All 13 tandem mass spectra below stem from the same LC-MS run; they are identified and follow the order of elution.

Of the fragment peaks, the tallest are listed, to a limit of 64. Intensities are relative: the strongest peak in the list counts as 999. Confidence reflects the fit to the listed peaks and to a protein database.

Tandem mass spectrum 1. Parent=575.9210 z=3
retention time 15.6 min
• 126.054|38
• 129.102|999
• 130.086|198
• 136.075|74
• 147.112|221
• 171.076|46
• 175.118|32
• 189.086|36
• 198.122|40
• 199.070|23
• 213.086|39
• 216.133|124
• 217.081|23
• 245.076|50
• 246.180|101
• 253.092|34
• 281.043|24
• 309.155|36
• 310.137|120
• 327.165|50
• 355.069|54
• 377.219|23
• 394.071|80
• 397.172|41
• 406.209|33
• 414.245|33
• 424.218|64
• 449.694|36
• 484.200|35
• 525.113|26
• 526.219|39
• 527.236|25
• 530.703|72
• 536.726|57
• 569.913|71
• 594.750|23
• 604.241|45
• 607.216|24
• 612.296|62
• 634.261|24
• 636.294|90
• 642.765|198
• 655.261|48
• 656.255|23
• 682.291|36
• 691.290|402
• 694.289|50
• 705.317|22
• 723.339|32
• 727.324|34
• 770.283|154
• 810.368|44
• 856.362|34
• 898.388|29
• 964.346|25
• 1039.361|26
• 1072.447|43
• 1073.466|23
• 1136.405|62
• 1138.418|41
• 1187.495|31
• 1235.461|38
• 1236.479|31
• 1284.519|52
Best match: ESKPPDSSKDEC[+45.9877]MVK (90%)
Matched peaks:
y1 +K: 147.11
y2 +V: 246.18
y3 +M: 377.22
y4 +C[+45.9877]: 526.22
y5 +E: 655.26
y6 +D: 770.28
y7 +K: 898.39
y7(2+): 449.69
y9 +SS: 1072.45
y9(2+): 536.73
y11 +PD: 1284.52
y11(2+): 642.77
y12(2+) +P: 691.29
b2 +ES: 217.08
y1-18: 129.10
y1-17: 130.09
y8-18(2+): 484.20
y11-17(2+): 634.26
y12-18(2+): 682.29
b2-18: 199.07
b3-18: 327.17
b4-18: 424.22
b6-18: 636.29
b7-18: 723.34
b8-18: 810.37
b10-18(2+): 527.24
a2: 189.09
parent-18(3+): 569.91
internal SK-18: 198.12
internal PD: 213.09
internal SK: 216.13
internal DE: 245.08
internal C[+45.9877]M: 281.04
internal PPD: 310.14
internal DEC[+45.9877]: 394.07
internal PPDS: 397.17
internal DEC[+45.9877]M: 525.11
internal PPDSSK: 612.30

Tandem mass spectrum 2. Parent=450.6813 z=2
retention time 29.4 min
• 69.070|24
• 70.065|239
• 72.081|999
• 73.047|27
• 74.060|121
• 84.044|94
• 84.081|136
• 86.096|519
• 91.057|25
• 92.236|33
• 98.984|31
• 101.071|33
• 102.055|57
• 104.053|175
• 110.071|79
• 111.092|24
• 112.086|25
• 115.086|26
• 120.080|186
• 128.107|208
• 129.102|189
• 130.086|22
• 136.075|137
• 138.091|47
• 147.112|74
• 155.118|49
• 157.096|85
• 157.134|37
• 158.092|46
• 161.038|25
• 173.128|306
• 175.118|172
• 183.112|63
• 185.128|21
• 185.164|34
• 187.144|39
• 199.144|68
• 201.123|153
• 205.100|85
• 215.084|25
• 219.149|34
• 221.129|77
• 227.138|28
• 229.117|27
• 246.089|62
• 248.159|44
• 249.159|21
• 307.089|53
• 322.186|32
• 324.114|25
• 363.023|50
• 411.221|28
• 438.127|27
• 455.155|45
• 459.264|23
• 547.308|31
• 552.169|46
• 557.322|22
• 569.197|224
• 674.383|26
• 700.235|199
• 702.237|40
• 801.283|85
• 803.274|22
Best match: VTMNMC[+45.9877]R (90%)
Matched peaks:
y1 +R: 175.12
y2 +C[+45.9877]: 324.11
y3 +M: 455.16
y4 +N: 569.20
y5 +M: 700.24
y6 +T: 801.28
b2 +VT: 201.12
y1-17: 158.09
y2-17: 307.09
y3-17: 438.13
y4-17: 552.17
b2-18: 183.11
a2: 173.13
internal MN: 246.09
immonium V: 72.08
immonium T: 74.06
immonium M: 104.05
immonium R-17: 112.09

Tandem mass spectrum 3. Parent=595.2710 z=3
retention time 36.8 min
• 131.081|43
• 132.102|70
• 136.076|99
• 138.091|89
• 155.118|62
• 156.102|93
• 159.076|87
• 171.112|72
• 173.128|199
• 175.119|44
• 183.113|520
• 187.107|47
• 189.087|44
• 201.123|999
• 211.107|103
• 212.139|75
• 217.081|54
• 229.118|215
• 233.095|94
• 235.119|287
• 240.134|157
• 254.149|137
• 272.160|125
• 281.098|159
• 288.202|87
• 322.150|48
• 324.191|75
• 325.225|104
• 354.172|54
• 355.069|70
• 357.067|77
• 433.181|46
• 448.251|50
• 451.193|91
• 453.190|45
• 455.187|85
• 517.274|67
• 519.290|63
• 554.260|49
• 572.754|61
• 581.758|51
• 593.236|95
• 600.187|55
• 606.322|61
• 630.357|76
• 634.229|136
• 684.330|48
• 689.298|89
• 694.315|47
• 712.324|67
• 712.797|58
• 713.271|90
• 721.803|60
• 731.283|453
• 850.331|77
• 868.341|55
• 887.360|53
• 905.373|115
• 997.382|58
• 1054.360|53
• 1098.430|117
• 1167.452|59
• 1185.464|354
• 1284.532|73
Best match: EVLGTVSTEHPHSEC[+45.9877]L (90%)
Matched peaks:
y1 +L: 132.10
y2 +C[+45.9877]: 281.10
y5 +HSE: 634.23
y6 +P: 731.28
y7 +H: 868.34
y8 +E: 997.38
y9 +T: 1098.43
y10 +S: 1185.46
y10(2+): 593.24
y11 +V: 1284.53
y13(2+) +GT: 721.80
b2 +EV: 229.12
y6-18: 713.27
y7-18: 850.33
y10-18: 1167.45
y13-18(2+): 712.80
b2-18: 211.11
b3-18: 324.19
a2: 201.12
internal GT-28: 131.08
internal GT: 159.08
internal LG: 171.11
internal VS: 187.11
internal ST: 189.09
internal SE: 217.08
internal HP: 235.12
internal LGT-18: 254.15
internal LGT: 272.16
internal PHS: 322.15
internal PHSE: 451.19
internal STEH: 455.19
internal PHSEC[+45.9877]: 600.19

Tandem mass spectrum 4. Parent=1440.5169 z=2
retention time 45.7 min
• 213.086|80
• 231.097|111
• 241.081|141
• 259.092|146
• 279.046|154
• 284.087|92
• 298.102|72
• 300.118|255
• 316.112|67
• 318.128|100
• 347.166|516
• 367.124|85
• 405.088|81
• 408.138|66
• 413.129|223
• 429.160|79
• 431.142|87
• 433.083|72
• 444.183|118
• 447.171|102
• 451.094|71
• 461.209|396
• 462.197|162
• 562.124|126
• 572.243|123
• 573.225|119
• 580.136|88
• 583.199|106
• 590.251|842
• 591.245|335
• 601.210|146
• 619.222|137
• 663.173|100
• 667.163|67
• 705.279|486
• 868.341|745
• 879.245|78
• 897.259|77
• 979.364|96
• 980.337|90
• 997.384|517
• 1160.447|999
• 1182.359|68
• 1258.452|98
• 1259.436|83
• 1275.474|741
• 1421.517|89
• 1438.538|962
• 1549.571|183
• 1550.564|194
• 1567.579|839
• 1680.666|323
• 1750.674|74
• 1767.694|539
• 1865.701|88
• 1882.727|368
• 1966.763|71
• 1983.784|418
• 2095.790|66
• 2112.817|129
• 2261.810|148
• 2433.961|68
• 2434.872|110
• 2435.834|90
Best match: STEEGDC[+45.9877]ETDSLEYDYEYDENGDR (90%)
Matched peaks:
y3 +GDR: 347.17
y4 +N: 461.21
y5 +E: 590.25
y6 +D: 705.28
y7 +Y: 868.34
y8 +E: 997.38
y9 +Y: 1160.45
y10 +D: 1275.47
y11 +Y: 1438.54
y12 +E: 1567.58
y13 +L: 1680.67
y14 +S: 1767.69
y15 +D: 1882.73
y16 +T: 1983.78
y17 +E: 2112.82
y18 +C[+45.9877]: 2261.81
b3 +STE: 318.13
b4 +E: 447.17
b6 +GD: 619.22
b8 +C[+45.9877]E: 897.26
y4-17: 444.18
y5-18: 572.24
y5-17: 573.23
y10-17: 1258.45
y11-17: 1421.52
y12-18: 1549.57
y12-17: 1550.56
y14-17: 1750.67
y15-17: 1865.70
y17-17: 2095.79
b3-18: 300.12
b4-18: 429.16
b6-18: 601.21
b8-18: 879.25
b11-18: 1182.36
internal TE-18: 213.09
internal TE: 231.10
internal EE-18: 241.08
internal EE: 259.09
internal C[+45.9877]E: 279.05
internal EEG-18: 298.10
internal EEG: 316.11
internal EYD: 408.14
internal EEGD: 431.14
internal EGDC[+45.9877]: 451.09

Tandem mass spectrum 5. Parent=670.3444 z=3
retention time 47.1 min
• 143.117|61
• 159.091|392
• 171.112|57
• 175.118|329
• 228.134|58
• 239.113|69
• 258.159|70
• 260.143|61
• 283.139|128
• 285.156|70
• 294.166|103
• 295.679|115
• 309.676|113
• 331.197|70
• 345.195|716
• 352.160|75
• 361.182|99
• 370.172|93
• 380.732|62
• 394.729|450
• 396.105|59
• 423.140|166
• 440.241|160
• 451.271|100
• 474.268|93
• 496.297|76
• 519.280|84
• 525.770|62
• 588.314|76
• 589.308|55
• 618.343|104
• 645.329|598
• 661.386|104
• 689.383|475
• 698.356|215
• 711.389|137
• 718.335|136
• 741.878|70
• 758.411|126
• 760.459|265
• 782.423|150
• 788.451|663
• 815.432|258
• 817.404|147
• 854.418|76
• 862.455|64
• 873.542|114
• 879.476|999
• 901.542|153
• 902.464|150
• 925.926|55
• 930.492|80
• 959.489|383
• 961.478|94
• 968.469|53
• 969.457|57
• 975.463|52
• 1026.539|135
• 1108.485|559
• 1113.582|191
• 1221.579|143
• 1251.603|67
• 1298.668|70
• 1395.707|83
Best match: HRPQVAVIC[+45.9877]GSGLGNLADR (90%)
Matched peaks:
y1 +R: 175.12
y3 +AD: 361.18
y4 +L: 474.27
y5 +N: 588.31
y6 +G: 645.33
y7 +L: 758.41
y8 +G: 815.43
y9 +S: 902.46
y10 +G: 959.49
y11 +C[+45.9877]: 1108.49
y12 +I: 1221.58
b2 +HR: 294.17
b4 +PQ: 519.28
b4(2+): 260.14
b5 +V: 618.34
b5(2+): 309.68
b6 +A: 689.38
b6(2+): 345.20
b7 +V: 788.45
b7(2+): 394.73
b8 +I: 901.54
b8(2+): 451.27
b9(2+) +C[+45.9877]: 525.77
b12 +GSG: 1251.60
a6: 661.39
a7: 760.46
a8: 873.54
internal VA-28: 143.12
internal VA: 171.11
internal QV: 228.13
internal LGN: 285.16

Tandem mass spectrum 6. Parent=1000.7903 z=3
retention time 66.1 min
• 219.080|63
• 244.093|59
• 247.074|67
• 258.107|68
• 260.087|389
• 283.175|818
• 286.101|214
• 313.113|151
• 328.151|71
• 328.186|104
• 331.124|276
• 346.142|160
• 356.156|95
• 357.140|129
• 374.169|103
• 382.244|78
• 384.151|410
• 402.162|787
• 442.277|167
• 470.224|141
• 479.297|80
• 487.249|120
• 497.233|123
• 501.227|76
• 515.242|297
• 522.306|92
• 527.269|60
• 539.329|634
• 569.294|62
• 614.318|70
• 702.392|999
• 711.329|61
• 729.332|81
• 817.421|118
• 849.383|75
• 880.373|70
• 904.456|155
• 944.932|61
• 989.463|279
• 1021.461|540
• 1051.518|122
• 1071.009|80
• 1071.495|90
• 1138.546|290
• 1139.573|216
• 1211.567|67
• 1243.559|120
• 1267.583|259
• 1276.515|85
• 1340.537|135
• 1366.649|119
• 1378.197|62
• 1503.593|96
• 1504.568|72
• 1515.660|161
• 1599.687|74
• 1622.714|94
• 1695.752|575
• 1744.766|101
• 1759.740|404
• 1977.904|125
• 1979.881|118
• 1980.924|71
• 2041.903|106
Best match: SGDAAIVDMVPGKPM[+15.9949]C[+45.9877]VESFSDYPPLGR (90%)
Matched peaks:
y4: 442.28
y5 +P: 539.33
y6 +Y: 702.39
y7 +D: 817.42
y8 +S: 904.46
y9 +F: 1051.52
y10 +S: 1138.55
y11 +E: 1267.58
y12 +V: 1366.65
y13 +C[+45.9877]: 1515.66
y15 +PM[+15.9949]: 1759.74
y15(2+): 880.37
y18 +PGK: 2041.90
y18(2+): 1021.46
y19(2+) +V: 1071.01
y22(2+) +VDM: 1243.56
b3 +SGD: 260.09
b4 +A: 331.12
b5 +A: 402.16
b6 +I: 515.24
b7 +V: 614.32
b8 +D: 729.33
y5-17: 522.31
y15-64: 1695.75
y18-64: 1977.90
y18-64(2+): 989.46
y22-64(2+): 1211.57
b4-18: 313.11
b5-18: 384.15
b6-18: 497.23
b8-18: 711.33
a5: 374.17
a6: 487.25
internal DM-28: 219.08
internal GDA: 244.09
internal DM: 247.07
internal DAA: 258.11
internal PGK: 283.18
internal IVD: 328.19
internal VDM: 346.14
internal VPGK: 382.24

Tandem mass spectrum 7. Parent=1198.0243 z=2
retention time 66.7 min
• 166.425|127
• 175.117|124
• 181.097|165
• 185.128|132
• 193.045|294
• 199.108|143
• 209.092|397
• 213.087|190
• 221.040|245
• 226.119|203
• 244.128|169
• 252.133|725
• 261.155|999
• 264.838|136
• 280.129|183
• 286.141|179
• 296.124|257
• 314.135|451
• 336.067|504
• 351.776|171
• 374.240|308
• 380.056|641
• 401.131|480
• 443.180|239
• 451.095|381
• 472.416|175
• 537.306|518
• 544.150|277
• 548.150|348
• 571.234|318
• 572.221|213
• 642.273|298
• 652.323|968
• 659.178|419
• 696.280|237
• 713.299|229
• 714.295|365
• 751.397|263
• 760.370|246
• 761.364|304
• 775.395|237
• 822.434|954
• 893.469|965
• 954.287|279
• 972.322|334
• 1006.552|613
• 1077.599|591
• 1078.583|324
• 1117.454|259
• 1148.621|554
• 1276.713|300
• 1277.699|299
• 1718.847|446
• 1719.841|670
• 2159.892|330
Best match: EPAC[+45.9877]DDPDTEQAALAAVDYINK (90%)
Matched peaks:
y2 +NK: 261.16
y3 +I: 374.24
y4 +Y: 537.31
y5 +D: 652.32
y6 +V: 751.40
y7 +A: 822.43
y8 +A: 893.47
y9 +L: 1006.55
y10 +A: 1077.60
y11 +A: 1148.62
y12 +Q: 1276.71
y16: 1718.85
y2-17: 244.13
b2-18: 209.09
b3-18: 280.13
b5-18: 544.15
b6-18: 659.18
b9-18: 972.32
a2: 199.11
internal AL: 185.13
internal AC[+45.9877]-28: 193.05
internal DP: 213.09
internal AC[+45.9877]: 221.04
internal AVD: 286.14
internal PDT-18: 296.12
internal PDT: 314.14
internal AC[+45.9877]D: 336.07
internal C[+45.9877]DD: 380.06
internal AC[+45.9877]DD: 451.10
internal PAC[+45.9877]DD: 548.15
internal PDTEQ: 571.23
internal PDTEQA: 642.27
y16 M+1: 1719.84

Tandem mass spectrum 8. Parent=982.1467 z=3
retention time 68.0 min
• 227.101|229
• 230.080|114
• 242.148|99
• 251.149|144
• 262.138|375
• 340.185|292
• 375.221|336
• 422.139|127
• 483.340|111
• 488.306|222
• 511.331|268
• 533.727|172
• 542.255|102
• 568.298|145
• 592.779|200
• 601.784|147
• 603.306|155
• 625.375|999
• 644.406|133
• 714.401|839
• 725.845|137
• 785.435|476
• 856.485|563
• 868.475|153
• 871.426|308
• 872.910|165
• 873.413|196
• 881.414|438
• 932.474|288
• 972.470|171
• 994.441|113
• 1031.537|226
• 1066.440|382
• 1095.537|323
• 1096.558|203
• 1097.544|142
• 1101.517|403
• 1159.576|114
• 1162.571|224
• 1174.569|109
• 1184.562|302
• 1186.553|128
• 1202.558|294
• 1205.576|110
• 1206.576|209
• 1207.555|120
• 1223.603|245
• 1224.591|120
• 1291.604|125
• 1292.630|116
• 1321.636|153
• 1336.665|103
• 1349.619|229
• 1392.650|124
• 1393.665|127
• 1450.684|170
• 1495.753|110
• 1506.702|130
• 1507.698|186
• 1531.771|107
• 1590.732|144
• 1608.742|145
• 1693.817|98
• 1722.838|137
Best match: RLAGINPC[+45.9877]TETFTGTLQYM[+15.9949]APEIIDK (90%)
Matched peaks:
y2 +DK: 262.14
y3 +I: 375.22
y4 +I: 488.31
y6 +PE: 714.40
y7 +A: 785.44
y8 +M[+15.9949]: 932.47
y9 +Y: 1095.54
y10 +Q: 1223.60
y11 +L: 1336.67
b5: 511.33
b6 +N: 625.38
b8 +PC[+45.9877]: 871.43
b9 +T: 972.47
b10 +E: 1101.52
b11 +T: 1202.56
b11(2+): 601.78
b12 +F: 1349.62
b13 +T: 1450.68
b13(2+): 725.85
b14 +G: 1507.70
b15 +T: 1608.74
y8-64: 868.48
y9-64: 1031.54
y10-18: 1205.58
y10-17: 1206.58
b10-18(2+): 542.26
b11-18: 1184.56
b11-18(2+): 592.78
b15-18: 1590.73
a5: 483.34
a11: 1174.57
a12: 1321.64
internal PE: 227.10
internal LQ: 242.15
internal PEI: 340.19
internal PEIID: 568.30

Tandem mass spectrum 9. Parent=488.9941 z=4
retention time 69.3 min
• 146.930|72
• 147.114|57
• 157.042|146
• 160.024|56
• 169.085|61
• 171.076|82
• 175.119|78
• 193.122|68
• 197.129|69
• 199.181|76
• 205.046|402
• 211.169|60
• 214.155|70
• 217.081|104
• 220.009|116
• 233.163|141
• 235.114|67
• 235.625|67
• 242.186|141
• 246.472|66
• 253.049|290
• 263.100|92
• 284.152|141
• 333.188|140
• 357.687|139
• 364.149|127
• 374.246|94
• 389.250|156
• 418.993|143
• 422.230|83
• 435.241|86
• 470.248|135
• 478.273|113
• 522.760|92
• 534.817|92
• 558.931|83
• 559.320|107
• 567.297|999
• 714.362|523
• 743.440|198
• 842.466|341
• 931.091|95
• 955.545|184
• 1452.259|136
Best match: C[+45.9877]MQLTDFILKFPHSAR (90%)
Matched peaks:
y1 +R: 175.12
y3 +SA: 333.19
y4 +H: 470.25
y4(2+): 235.63
y5 +P: 567.30
y5(2+): 284.15
y6 +F: 714.36
y6(2+): 357.69
y7 +K: 842.47
y8 +L: 955.55
y8(2+): 478.27
y9(2+) +I: 534.82
a2: 253.05
internal TD: 217.08
internal LK: 242.19
internal DF: 263.10
internal TDF: 364.15
internal FIL: 374.25

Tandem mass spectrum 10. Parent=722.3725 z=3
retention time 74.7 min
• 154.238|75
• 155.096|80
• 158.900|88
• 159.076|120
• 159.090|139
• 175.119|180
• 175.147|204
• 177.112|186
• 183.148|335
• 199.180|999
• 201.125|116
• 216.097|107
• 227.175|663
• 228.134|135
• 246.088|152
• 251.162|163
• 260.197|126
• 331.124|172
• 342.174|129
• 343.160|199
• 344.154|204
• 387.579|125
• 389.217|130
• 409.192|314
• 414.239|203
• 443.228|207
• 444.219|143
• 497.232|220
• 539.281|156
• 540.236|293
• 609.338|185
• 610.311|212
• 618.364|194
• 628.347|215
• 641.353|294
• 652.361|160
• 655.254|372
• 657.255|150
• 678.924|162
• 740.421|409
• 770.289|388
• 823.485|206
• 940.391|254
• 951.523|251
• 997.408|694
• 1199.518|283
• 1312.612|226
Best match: ILATGANVILTTGGIDDMC[+45.9877]LK (90%)
Matched peaks:
y2 +LK: 260.20
y3 +C[+45.9877]: 409.19
y4 +M: 540.24
y5 +D: 655.25
y6 +D: 770.29
y8 +GI: 940.39
y9 +G: 997.41
y11 +TT: 1199.52
y12 +L: 1312.61
b2 +IL: 227.18
b7: 641.35
b8 +V: 740.42
a2: 199.18
internal TG: 159.08
internal TGG: 216.10
internal GGI: 228.13
internal GANV: 342.17
internal GGID: 343.16
internal TGAN: 344.15

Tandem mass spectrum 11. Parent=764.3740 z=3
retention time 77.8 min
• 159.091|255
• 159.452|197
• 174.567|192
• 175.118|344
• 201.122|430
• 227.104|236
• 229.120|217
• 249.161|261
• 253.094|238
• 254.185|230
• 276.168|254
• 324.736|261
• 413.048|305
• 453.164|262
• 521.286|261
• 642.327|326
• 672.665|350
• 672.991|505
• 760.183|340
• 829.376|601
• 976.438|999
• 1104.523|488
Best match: LYHDIAQQAFKFC[+45.9877]LQYTR (90%)
Matched peaks:
y1 +R: 175.12
y2 +T: 276.17
y6: 829.38
y7 +F: 976.44
y8 +K: 1104.52
b5: 642.33
a2: 249.16
internal DI-28: 201.12
internal DI: 229.12
internal HD: 253.09

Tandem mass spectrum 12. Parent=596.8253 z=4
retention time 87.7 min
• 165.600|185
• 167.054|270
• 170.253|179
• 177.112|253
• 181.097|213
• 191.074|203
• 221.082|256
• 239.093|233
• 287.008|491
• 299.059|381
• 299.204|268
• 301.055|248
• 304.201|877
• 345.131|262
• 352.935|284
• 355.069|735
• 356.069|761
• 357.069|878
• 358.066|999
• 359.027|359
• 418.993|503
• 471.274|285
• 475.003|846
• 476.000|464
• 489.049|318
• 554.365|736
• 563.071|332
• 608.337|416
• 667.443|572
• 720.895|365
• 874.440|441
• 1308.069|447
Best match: KGLIAAIC[+45.9877]AGPTALLAHEIGFGSK (90%)
Matched peaks:
y6: 608.34
y8 +HE: 874.44
y14(2+): 720.90
b3 +KGL: 299.20
b6 +IAA: 554.37
b7 +I: 667.44

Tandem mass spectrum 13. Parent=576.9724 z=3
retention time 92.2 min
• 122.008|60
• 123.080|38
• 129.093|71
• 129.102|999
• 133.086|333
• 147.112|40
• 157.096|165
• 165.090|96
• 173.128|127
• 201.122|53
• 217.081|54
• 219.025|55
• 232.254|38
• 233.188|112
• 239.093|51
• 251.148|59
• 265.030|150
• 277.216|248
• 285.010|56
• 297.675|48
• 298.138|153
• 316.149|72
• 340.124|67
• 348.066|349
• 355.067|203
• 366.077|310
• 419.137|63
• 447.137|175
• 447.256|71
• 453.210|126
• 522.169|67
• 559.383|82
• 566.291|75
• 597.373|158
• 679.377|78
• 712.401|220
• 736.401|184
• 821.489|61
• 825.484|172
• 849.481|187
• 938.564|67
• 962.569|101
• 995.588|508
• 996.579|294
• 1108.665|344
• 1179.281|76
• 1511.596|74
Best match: GVC[+45.9877]DTVLGLLDSHLIK (90%)
Matched peaks:
y1 +K: 147.11
y5: 597.37
y6 +D: 712.40
y7 +L: 825.48
y8 +L: 938.56
y9 +G: 995.59
y10 +L: 1108.67
b2 +GV: 157.10
b5 +C[+45.9877]DT: 522.17
a2: 129.10
internal DTV-18: 298.14
internal DTV: 316.15
internal DSH: 340.12
internal C[+45.9877]DT-18: 348.07
internal C[+45.9877]DT: 366.08
internal LDSH: 453.21

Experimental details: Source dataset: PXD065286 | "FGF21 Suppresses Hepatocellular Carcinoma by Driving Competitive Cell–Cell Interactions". The material is from Canis lupus familiaris. The sample: strain: MDCK; material: cells; genotype: FLAG-tagged ASK1 stable expression with tetracycline-inducible Scrib shRNA; extract: biotin switch, anti-FLAG immunoprecipitation of ASK1, trypsin digest. Protease used: trypsin. The mass spectrometer was Q Exactive.